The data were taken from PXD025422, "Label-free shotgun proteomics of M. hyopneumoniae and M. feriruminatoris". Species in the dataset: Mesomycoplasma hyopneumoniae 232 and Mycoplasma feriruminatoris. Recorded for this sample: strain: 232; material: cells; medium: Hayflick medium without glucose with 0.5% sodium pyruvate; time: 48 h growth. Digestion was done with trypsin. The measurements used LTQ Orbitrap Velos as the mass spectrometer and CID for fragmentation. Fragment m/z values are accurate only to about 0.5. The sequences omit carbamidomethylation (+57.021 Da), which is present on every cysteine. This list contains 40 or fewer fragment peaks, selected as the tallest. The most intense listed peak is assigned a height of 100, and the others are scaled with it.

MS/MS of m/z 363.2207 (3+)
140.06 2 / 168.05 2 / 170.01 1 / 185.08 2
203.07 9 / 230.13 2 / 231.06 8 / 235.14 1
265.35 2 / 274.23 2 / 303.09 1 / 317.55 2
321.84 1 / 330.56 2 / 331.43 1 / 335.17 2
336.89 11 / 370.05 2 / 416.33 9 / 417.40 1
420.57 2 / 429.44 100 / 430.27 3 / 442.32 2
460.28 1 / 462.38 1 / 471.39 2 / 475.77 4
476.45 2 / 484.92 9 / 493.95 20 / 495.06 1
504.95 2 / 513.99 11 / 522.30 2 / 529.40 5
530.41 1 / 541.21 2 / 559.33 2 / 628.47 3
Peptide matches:
- TETQVLLRK [0.99]
PTMs: none
Theoretical neutral mass: 1086.6397 Da
Precursor error: +0.5 ppm
Explained intensity: 75%
Cleavages seen: 5 of 8
Residues the ladder does not order: T3-Q4, L7-K9
Ion assignments:
140.06 2 ? / 168.05 2 ? / 170.01 1 ? / 185.08 2 ?
203.07 9 a2 / 230.13 2 ? / 231.06 8 b2 / 235.14 1 ?
265.35 2 ? / 274.23 2 ? / 303.09 1 ? / 317.55 2 ?
321.84 1 ? / 330.56 2 ? / 331.43 1 ? / 335.17 2 ?
336.89 11 b6++ / 370.05 2 ? / 416.33 9 y3 / 417.40 1 y3 isotope
420.57 2 ? / 429.44 100 y7++ / 430.27 3 ? / 442.32 2 ?
460.28 1 ? / 462.38 1 ? / 471.39 2 ? / 475.77 4 ?
476.45 2 ? / 484.92 9 y8-H2O++ / 493.95 20 y8++ / 495.06 1 ?
504.95 2 ? / 513.99 11 ? / 522.30 2 ? / 529.40 5 y4
530.41 1 y4 isotope / 541.21 2 b5-H2O / 559.33 2 ? / 628.47 3 y5